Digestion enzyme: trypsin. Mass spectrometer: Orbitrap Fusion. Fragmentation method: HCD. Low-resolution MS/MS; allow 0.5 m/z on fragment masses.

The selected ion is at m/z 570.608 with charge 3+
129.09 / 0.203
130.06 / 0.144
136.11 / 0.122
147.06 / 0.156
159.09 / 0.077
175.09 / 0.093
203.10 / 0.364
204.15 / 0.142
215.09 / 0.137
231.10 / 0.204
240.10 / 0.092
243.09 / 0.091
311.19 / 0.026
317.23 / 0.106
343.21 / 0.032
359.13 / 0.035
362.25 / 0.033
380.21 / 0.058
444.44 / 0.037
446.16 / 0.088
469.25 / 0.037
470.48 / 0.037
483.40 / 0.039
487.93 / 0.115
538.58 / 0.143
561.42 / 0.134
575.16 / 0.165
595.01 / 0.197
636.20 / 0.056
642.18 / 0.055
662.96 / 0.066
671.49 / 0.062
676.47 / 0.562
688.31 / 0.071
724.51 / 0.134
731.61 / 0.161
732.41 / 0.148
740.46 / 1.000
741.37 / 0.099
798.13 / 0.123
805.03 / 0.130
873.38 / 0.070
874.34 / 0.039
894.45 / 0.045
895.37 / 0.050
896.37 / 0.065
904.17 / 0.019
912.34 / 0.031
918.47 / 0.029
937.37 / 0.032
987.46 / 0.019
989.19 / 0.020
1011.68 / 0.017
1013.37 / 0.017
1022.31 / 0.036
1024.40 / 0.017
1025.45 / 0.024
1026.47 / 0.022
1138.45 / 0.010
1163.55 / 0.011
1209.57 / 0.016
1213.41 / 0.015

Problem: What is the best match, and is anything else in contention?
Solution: TEQYSREQIEEAAR
Chance of being right: 99%

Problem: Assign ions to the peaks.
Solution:
y12 2+	740.46
y11 2+	676.47
a2	203.10
b2	231.10
y10 2+	595.01
y5	575.16
y12-H2O 2+	731.61
y13 2+	805.03
imm Y	136.11
y3	317.23
y1	175.09
y4	446.16
y3 2+	159.09
y6	688.31
b7	894.45
b8	1022.31
b3	359.13

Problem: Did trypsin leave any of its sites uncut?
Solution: Missed sites: 1, after R6.

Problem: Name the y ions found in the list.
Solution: y1, y3, y4, y5, y6, y10, y11, y12 and y13.

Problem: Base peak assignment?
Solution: The peak at m/z 740.46 comes from y12 2+, that is, the last 12 residues (QYSREQIEEAAR), charge 2+.

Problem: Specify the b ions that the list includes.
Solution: b2, b3, b7 and b8.